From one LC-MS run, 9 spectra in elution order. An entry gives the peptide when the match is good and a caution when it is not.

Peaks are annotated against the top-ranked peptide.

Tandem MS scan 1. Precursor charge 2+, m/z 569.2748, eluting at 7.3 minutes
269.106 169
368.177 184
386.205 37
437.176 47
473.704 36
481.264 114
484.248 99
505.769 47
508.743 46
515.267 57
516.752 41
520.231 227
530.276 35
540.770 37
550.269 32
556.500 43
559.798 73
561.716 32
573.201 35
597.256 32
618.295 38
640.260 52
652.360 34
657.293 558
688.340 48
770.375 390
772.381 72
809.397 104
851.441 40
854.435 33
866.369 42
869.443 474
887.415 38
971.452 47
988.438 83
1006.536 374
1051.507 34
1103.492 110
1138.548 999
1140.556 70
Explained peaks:
- 520.231: y4
- 657.293: y5 +H
- 770.375: y6 +L
- 869.443: y7 +V
- 269.106: b2 +MH
- 368.177: b3 +V
- 481.264: b4 +L
- 640.260: y5-NH3
- 473.704: b8-NH3++
Interpretation: MHVLHC[+57.0215]QGR [99%]
PTMs: carbamidomethylation on C6
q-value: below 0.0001
Source protein: Complement component C7 (C7, P10643)
Precursor neutral mass: 1136.535 Da

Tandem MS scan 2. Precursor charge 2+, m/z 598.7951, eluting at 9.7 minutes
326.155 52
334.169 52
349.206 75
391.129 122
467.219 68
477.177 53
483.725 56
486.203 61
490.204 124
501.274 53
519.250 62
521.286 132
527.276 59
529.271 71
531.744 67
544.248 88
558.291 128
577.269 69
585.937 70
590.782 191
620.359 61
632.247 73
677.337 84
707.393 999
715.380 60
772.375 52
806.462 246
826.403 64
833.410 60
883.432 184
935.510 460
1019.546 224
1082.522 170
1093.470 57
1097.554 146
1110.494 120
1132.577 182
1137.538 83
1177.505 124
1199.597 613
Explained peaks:
- 349.206: y3 +TTK
- 521.286: y5 +AT
- 620.359: y6 +V
- 707.393: y7 +S
- 806.462: y8 +V
- 935.510: y9 +E
- 1082.522: y10 +M[+15.9949]
- 391.129: b3 +NM[+15.9949]E
- 490.204: b4 +V
Interpretation: NM[+15.9949]EVSVATTTK [99%]
PTMs: oxidation on M2
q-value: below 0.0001
Source protein: Apolipoprotein B-100 (APOB, P04114)
Precursor neutral mass: 1195.576 Da

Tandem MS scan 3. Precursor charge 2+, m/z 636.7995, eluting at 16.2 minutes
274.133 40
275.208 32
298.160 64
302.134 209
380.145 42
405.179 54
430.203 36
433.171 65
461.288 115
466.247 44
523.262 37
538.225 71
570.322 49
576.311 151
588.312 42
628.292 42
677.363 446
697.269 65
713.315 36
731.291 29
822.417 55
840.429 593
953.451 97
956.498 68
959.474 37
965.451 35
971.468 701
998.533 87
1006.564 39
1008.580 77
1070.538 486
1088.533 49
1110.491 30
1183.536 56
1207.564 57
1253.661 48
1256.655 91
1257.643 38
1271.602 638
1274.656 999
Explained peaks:
- 275.208: y2 +KK
- 461.288: y3 +W
- 576.311: y4 +D
- 677.363: y5 +T
- 840.429: y6 +Y
- 971.468: y7 +M
- 1070.538: y8 +V
- 302.134: b3 +SDV
- 433.171: b4 +M
- 822.417: y6-H2O
- 953.451: y7-H2O
- 405.179: a4
- 628.292: precursor-NH3++
- 380.145: internal YTD
Interpretation: SDVMYTDWKK [99%]
PTMs: none
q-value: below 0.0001
Source protein: Alpha-1-acid glycoprotein 2 (ORM2, P19652)
Precursor neutral mass: 1271.584 Da

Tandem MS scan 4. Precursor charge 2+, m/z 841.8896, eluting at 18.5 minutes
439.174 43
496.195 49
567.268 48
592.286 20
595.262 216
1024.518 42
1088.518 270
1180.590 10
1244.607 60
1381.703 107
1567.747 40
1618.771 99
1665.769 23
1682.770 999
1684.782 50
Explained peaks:
- 592.286: y6
- 1088.518: y11
- 1244.607: y13 +GV
- 1567.747: y15 +WH
- 439.174: b3 +DWH
- 496.195: b4 +G
- 595.262: b5 +V
- 1024.518: y11-CH4SO
- 567.268: a5
- 1682.770: precursor
Interpretation: DWHGVPGQVDAAM[+15.9949]AGR [90%]
PTMs: oxidation on M13
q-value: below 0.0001
Source protein: Vitronectin (VTN, P04004)
Precursor neutral mass: 1681.765 Da

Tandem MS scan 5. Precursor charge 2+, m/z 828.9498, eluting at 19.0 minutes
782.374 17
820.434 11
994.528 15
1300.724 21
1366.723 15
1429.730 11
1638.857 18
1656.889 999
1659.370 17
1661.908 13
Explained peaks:
- 1300.724: y13
- 782.374: b7
- 994.528: b9 +VL
- 1366.723: b13
- 820.434: precursor-NH3++
- 1656.889: precursor
Interpretation: LQDRGPDVLTATVSGK [90%]
PTMs: none
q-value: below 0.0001
Source protein: Inter-alpha-trypsin inhibitor heavy chain H4 (ITIH4, Q14624)
Precursor neutral mass: 1655.885 Da

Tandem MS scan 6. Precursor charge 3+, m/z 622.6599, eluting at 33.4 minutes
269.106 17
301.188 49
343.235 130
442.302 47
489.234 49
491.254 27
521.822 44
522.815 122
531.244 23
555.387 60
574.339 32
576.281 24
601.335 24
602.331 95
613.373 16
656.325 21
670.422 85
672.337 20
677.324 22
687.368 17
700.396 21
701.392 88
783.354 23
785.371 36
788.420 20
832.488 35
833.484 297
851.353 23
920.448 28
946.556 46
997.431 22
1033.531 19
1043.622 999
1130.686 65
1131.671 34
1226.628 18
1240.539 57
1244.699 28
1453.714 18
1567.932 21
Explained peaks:
- 301.188: y3 +PGK
- 269.106: b2 +HM
- 531.244: b4 +YV
- 997.431: b8
- 1240.539: b10 +KD
Interpretation: HMYVFGDFKDVLIPGK [90%]
PTMs: none
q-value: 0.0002
Source protein: Endoplasmic reticulum resident protein 44 (ERP44, Q9BS26)
Precursor neutral mass: 1864.958 Da

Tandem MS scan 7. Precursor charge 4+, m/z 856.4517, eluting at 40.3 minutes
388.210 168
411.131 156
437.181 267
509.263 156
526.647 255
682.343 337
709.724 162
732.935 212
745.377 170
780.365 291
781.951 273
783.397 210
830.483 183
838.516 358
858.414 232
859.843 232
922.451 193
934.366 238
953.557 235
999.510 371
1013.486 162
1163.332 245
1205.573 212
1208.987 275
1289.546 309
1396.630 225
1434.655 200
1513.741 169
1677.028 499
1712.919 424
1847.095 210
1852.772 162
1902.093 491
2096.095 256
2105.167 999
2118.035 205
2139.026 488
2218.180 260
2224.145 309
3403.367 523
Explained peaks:
- 781.951: y14++
- 2105.167: y20
- 1205.573: b10
- 780.365: b14-H2O++
Interpretation: MLEGPHYYTILDSGGIIVAIEHSSRPINVIK [60%]
Precursor neutral mass: 3421.778 Da

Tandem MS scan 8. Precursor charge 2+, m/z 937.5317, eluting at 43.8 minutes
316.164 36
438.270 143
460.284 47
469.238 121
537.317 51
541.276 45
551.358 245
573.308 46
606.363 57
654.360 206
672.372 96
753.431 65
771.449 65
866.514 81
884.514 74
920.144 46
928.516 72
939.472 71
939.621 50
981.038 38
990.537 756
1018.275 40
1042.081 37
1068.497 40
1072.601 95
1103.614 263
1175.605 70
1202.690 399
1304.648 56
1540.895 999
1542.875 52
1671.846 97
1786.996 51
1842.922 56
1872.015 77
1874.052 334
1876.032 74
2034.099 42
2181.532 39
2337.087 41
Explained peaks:
- 460.284: y4
- 990.537: y9
- 1103.614: y10 +I
- 1202.690: y11 +V
- 1540.895: y15
- 672.372: b7
- 771.449: b8 +V
- 884.514: b9 +I
- 316.164: b3-H2O
- 541.276: b6-H2O
- 654.360: b7-H2O
- 753.431: b8-H2O
- 866.514: b9-H2O
- 928.516: precursor-H2O++
- 1874.052: precursor
- 438.270: internal PAGIV
- 551.358: internal PAGIVI
Interpretation: FSVPAGIVIPSFQALTAR [90%]
PTMs: none
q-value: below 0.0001
Source protein: Apolipoprotein B-100 (APOB, P04114)
Precursor neutral mass: 1873.049 Da

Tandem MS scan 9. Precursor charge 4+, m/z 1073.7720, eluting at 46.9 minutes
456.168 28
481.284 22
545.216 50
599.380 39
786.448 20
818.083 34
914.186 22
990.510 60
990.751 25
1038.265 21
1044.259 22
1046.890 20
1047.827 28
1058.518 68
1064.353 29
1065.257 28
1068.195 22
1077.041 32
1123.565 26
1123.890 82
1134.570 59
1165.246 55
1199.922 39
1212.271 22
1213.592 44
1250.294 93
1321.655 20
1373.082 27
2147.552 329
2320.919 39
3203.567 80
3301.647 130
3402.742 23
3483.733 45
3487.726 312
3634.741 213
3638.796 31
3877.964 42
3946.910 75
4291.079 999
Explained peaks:
- 599.380: y5
- 1068.195: y26+++
- 3301.647: y27 +V
- 3487.726: y29 +SV
- 3634.741: y30 +M[+15.9949]
- 1212.271: y30+++
- 545.216: b6
- 1123.565: b12-CH4SO
Interpretation: GSAEAELM[+15.9949]SVVPVFYVFHYLETGNHWNIFHSDPLIEK [60%]
Precursor neutral mass: 4291.059 Da

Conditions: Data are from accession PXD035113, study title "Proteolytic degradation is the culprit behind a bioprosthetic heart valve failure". In terms of species, the sample is from Homo sapiens. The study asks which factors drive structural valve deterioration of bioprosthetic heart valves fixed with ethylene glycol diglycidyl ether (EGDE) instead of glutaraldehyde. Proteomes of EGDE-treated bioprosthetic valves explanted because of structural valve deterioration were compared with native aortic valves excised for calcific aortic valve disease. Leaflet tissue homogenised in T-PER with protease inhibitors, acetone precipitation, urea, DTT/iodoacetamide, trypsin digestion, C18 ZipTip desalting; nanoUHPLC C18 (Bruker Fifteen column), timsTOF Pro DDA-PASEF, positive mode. Digestion of the proteins employed trypsin.